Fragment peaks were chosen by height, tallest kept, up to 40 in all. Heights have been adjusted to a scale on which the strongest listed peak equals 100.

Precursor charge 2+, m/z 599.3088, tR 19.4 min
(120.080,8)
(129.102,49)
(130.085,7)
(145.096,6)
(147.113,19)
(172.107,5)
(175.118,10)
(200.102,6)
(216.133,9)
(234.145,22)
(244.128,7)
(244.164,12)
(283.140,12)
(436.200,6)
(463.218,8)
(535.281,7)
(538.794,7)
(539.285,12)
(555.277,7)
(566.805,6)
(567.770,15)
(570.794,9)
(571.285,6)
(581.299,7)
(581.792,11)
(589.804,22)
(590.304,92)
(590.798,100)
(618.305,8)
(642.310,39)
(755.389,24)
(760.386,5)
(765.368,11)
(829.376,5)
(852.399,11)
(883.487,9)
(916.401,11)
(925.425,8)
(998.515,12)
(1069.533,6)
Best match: QADKISSSFSK
ID confidence: 99%
PTMs: none
Calculated monoisotopic mass: 1196.6037 Da
Precursor mass error: -0.6 ppm
Measured neutral mass: 1196.603 Da
Order taken from the database: S7-F9
Peak annotations: 120.080 (imm. F), 129.102 (y1-H2O), 130.085 (y1-NH3), 147.113 (y1), 172.107 (a2), 200.102 (b2), 216.133 (y2-H2O), 234.145 (y2), 244.128 (internal DK), 535.281 (y10++), 539.285 (b5-NH3), 555.277 (y5), 590.304 (prec-H2O++), 590.798 (prec-NH3++), 642.310 (y6), 755.389 (y7), 883.487 (y8), 998.515 (y9)

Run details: Experimental condition: run type: standard. Tandem mass spectra were obtained by HCD. Source: synthetic peptides.